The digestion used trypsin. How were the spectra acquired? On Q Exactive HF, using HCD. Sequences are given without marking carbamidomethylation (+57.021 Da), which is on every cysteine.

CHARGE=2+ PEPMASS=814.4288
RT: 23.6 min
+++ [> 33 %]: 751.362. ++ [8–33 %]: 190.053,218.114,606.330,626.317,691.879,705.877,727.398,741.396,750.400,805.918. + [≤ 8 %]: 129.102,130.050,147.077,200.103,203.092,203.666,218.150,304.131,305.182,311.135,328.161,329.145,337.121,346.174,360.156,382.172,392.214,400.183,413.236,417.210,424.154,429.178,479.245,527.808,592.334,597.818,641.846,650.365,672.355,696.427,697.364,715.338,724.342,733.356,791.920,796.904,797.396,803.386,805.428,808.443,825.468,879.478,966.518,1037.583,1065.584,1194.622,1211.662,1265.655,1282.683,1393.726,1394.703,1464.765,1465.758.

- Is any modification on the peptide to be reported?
  No, none to report.

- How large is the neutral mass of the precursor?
  M = (m/z − 1.00728) × 2 = 1626.843 Da.

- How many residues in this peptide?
  The peptide has 15 residues.

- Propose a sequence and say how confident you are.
  1) AVNRRVEASVEAQAQ (confidence 99%)

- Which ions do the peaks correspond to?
  805.918 parent-NH3++; 705.877 b13++; 606.330 b11++; 741.396 b14++; 218.114 y2; 641.846 b12++; 1194.622 b11-NH3; 805.428 parent-H2O++; 1265.655 b12-NH3; 808.443 b7-NH3; 329.145 y3-NH3; 966.518 b9-NH3; 147.077 y1; 1065.584 b10-NH3; 1393.726 b13-NH3; 597.818 b11-NH3++; 879.478 b8-NH3; 825.468 b7; 413.236 b7++; 200.103 y2-H2O; 130.050 y1-NH3; 328.161 y3-H2O; 1465.758 b14-NH3 iso1; 400.183 y4-NH3; 346.174 y3; 672.355 y12++; 697.364 b13-NH3++; 1211.662 b11; 1464.765 b14-NH3; 803.386 y8; 417.210 y4; 1282.683 b12; 696.427 b6

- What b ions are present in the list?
  b6, b7, b11, b12, b13 and b14.

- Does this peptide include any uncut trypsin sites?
  Yes; the enzyme missed 2, after R4 and R5.